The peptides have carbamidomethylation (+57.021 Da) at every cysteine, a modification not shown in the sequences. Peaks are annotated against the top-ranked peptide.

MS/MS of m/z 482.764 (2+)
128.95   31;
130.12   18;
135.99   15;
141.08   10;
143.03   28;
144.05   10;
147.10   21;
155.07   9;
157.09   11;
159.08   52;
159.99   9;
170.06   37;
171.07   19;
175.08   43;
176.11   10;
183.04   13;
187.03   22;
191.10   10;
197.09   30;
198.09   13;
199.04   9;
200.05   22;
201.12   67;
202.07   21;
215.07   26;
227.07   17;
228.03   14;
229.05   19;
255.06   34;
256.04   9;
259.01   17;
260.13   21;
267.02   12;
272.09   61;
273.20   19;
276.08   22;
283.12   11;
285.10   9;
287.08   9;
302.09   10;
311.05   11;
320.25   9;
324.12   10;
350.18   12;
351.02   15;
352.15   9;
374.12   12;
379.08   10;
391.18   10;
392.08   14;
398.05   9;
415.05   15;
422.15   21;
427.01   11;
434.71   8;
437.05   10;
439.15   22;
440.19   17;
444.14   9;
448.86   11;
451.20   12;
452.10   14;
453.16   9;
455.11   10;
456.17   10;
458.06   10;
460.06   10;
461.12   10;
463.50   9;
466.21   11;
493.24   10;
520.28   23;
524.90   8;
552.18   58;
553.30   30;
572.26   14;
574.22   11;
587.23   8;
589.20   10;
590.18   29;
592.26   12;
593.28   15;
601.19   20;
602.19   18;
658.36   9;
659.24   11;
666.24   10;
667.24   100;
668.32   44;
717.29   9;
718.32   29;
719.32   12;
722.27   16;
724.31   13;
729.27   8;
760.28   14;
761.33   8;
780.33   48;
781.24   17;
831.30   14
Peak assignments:
147.10 y1
215.07 a2
260.13 y2
520.28 y4
574.22 b5-H2O
592.26 b5
722.27 y6
Sequences that fit: {"EIAMM(ox)LLK": "85%", "EIAM(ox)MLLK": "5%"}
Calculated monoisotopic mass: 963.5133 Da; Explained intensity: 7%; Source protein: Radical SAM (Tery_4389, Q10WJ6); Protein positions: 109-116; Organism: Trichodesmium erythraeum; Neutral mass: 963.513 Da; Residues whose order the peaks leave open: E1-I2, A3-M4

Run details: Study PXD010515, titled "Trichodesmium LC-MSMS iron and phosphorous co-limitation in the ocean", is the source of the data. Sample origin: Trichodesmium erythraeum IMS101. Conditions of this sample: strain: IMS101. Digestion of the proteins employed trypsin. Measurements were performed with Orbitrap Fusion as the instrument. Fragment m/z values are accurate only to about 0.5.